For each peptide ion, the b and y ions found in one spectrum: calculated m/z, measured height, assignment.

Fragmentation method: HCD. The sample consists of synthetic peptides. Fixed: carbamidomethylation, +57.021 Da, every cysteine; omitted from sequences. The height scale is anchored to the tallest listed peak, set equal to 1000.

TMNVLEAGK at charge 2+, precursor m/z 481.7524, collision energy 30
147.113 | 50 = y(1) / 204.134 | 90 = y(2) / 233.095 | 230 = b(2) /
275.171 | 230 = y(3) / 347.138 | 130 = b(3) / 404.214 | 170 = y(4) /
431.229 | 30 = y(8) 2+ / 446.207 | 30 = b(4) / 517.298 | 360 = y(5) /
616.366 | 220 = y(6) / 730.409 | 1000 = y(7) / 861.450 | 80 = y(8)

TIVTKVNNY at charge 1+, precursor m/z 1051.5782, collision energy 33
215.139 | 630 = b(2) / 296.124 | 50 = y(2) / 314.207 | 480 = b(3) /
410.167 | 70 = y(3) / 415.255 | 500 = b(4) / 543.350 | 230 = b(5) /
637.330 | 350 = y(5) / 642.419 | 1000 = b(6) / 738.378 | 330 = y(6) /
756.461 | 220 = b(7) / 837.446 | 110 = y(7) / 870.504 | 120 = b(8)

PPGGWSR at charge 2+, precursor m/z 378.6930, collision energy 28
175.119 | 20 = y(1) / 195.113 | 20 = b(2) / 262.151 | 10 = y(2) /
330.167 | 1000 = y(6) 2+ / 448.230 | 10 = y(3) / 505.252 | 50 = y(4) /
562.273 | 350 = y(5) / 659.326 | 890 = y(6)